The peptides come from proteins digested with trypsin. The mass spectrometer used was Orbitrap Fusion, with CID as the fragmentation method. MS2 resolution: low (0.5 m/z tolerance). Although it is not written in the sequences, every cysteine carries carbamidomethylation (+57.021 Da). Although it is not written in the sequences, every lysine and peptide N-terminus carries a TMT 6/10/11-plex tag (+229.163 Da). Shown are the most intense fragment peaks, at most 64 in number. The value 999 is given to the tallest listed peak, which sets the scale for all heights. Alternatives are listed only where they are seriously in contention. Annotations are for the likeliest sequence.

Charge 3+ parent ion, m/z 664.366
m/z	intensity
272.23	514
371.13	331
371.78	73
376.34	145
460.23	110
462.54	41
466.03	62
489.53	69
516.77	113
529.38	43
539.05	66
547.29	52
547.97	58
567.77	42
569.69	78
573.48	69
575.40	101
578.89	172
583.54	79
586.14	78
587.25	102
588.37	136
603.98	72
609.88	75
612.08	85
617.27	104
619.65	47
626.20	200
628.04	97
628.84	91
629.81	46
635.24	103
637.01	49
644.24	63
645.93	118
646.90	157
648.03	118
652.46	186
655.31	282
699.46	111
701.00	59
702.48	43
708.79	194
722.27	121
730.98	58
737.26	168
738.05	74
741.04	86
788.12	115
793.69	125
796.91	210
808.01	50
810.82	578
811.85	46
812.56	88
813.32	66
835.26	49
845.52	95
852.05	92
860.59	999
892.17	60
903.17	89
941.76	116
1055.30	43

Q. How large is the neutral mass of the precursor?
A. 1990.076 Da, the result of (m/z minus 1.00728) times 3.

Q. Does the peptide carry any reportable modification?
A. Yes (oxidation on M11).

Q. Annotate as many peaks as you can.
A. 272.23 y2, 371.13 y3, 575.40 y5, 578.89 b9²⁺, 646.90 y11²⁺, 699.46 b5, 708.79 b11²⁺, 722.27 y6, 810.82 b13²⁺, 812.56 b6, 860.59 b14²⁺, 941.76 b7

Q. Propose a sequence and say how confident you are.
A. AVVEAIENTIM(+15.99)GFVPR - very strong, 99%